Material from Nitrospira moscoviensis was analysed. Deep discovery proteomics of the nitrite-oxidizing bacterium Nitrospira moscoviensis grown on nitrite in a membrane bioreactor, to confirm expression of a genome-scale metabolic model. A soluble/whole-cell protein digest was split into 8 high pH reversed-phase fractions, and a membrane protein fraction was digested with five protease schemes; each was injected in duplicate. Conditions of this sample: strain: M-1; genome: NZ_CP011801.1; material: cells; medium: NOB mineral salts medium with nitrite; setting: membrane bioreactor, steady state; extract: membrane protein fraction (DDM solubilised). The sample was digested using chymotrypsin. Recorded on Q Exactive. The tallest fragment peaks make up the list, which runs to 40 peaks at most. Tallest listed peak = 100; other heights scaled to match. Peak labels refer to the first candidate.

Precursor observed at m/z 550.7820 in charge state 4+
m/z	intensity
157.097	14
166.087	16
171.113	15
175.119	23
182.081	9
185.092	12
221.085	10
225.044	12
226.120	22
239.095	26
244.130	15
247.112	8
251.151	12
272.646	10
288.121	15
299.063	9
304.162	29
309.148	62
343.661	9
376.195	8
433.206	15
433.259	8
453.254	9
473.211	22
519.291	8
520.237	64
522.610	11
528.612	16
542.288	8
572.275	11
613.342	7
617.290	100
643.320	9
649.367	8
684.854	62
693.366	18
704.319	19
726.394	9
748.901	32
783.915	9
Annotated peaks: y1 +R (175.119), y2 +E (304.162), y3 +E (433.206), y4 +S (520.237), y5 +P (617.290), y5++ (309.148), y6 +S (704.319), b4 (473.211), b5 +V (572.275), b6 +A (643.320), b11++ (542.288), b14++ +GLD (684.854), b15++ +K (748.901), b16+++ +S (528.612), y6-H2O++ (343.661), internal-SP-CO (157.097), internal-VA (171.113), internal-SP (185.092), internal-DK (244.130)
Call: SNRDVAGGGLRGLDKSPSEER
ID confidence: 99%
PTMs: none; Precursor mass error: -0.1 ppm; Share of listed intensity explained: 69%; Backbone bonds with an ion: 11 of 20; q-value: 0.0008; Source protein: Peptidoglycan-associated protein (pal, A0A0K2GHI3); Observed mass: 2199.099 Da; Cleavage: one end was not made by the enzyme